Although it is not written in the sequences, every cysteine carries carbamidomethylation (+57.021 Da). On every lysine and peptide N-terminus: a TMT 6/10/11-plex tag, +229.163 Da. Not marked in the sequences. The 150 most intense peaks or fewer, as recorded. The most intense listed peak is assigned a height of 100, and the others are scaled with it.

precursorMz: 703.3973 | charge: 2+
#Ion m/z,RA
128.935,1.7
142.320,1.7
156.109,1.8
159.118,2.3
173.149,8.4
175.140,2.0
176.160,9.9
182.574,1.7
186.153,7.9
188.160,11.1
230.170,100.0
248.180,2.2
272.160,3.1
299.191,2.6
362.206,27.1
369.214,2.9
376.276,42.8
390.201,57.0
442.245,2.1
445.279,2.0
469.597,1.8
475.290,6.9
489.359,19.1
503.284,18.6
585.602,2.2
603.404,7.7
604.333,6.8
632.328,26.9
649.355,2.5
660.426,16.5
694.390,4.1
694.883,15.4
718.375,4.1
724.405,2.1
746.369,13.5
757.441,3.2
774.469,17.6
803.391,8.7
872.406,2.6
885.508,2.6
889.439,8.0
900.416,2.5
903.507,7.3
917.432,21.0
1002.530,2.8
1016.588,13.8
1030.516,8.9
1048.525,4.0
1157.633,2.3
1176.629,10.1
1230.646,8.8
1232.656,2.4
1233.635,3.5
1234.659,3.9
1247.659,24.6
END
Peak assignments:
| m/z | ion |
|---|---|
| 376.276 | y1 +K |
| 489.359 | y2 +L |
| 603.404 | y3 +N |
| 660.426 | y4 +G |
| 774.469 | y5 +N |
| 903.507 | y6 +E |
| 1016.588 | y7 +L |
| 390.201 | b1 +C |
| 503.284 | b2 +L |
| 632.328 | b3 +E |
| 746.369 | b4 +N |
| 803.391 | b5 +G |
| 917.432 | b6 +N |
| 1030.516 | b7 +L |
| 757.441 | y5-NH3 |
| 885.508 | y6-H2O |
| 900.416 | b6-NH3 |
| 362.206 | a1 |
| 475.290 | a2 |
| 604.333 | a3 |
| 718.375 | a4 |
| 889.439 | a6 |
| 694.390 | precursor-H2O^2 |
| 694.883 | precursor-NH3^2 |
| 230.170 | whole tag |
Top hit: CLENGNLK
How sure: 99%
Other possibilities: none
Explained intensity: 77%; Bonds covered: 7 of 7; Protein match: Dehydrogenase/reductase SDR family member 7 (DHRS7, Q9Y394); Position in protein: 94-101; Species: Homo sapiens; Precursor neutral mass: 1404.780 Da; Residues the ladder does not order: none

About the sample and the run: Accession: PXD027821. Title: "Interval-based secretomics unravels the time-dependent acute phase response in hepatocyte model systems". Origin (species): Homo sapiens. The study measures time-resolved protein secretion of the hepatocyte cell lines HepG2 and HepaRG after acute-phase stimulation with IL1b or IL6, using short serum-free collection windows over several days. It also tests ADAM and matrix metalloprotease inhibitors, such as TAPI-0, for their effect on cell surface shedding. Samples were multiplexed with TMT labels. Sample conditions: material: secretome (cell culture supernatant). Peptides were produced with trypsin as the protease. What were the spectra measured on? Q Exactive.